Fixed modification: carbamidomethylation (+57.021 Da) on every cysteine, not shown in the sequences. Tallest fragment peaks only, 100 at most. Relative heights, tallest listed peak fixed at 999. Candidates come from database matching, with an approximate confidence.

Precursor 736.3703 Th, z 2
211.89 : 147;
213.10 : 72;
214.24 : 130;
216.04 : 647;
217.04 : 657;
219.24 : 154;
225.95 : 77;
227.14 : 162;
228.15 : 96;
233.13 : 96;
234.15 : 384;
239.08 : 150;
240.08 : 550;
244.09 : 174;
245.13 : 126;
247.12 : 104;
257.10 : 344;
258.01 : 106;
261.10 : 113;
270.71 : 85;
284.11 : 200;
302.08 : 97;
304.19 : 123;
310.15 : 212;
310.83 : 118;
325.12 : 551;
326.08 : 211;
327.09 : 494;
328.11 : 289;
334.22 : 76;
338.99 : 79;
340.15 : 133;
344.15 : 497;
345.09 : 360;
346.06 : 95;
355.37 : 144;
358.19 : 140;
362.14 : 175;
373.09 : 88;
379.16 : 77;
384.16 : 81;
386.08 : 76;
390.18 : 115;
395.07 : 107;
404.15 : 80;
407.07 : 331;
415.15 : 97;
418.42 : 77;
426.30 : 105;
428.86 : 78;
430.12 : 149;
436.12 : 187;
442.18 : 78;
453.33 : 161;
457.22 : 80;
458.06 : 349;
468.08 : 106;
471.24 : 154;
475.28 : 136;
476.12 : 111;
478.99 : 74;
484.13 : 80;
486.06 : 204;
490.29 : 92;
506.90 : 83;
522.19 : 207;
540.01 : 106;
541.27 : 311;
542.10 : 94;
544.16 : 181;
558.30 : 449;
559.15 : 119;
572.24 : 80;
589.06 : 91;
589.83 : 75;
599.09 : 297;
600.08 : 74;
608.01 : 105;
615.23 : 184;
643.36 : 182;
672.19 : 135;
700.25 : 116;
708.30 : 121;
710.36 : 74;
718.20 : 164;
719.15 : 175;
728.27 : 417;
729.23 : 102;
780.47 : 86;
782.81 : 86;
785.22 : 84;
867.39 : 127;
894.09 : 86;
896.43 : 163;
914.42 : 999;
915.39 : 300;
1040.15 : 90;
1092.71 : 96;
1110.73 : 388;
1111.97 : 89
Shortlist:
- KDEILEGEPVQQS | 99%
Calculated mass: 1470.7202 Da
Bond coverage: 7 of 12
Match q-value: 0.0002
Protein match: Stage III sporulation protein D (spoIIID, P15281)
Residues: 81-93
Precursor neutral mass: 1470.726 Da
Order taken from the database: K1-D2, L5-E6, G7-E8, P9-V10, Q12-S13
What each peak is: 216.04 a2, 225.95 b2-H2O, 227.14 b2-NH3, 234.15 y2, 244.09 b2, 362.14 y3, 373.09 b3, 468.08 b4-H2O, 486.06 b4, 558.30 y5, 559.15 y5 iso1, 710.36 b6-H2O, 728.27 b6, 729.23 b6 iso1, 896.43 b8-H2O, 914.42 b8, 915.39 b8 iso1, 1110.73 b10

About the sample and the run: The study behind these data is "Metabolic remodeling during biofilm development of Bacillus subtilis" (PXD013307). Species: Bacillus subtilis subsp. subtilis NCIB 3610 = ATCC 6051 = DSM 10. Experimental condition: strain: NCIB 3610; material: pellicle biofilm cells; time: 32 h. The proteins had been digested by trypsin. MS/MS fragmentation: HCD. Expect fragment mass errors of up to 0.5 m/z.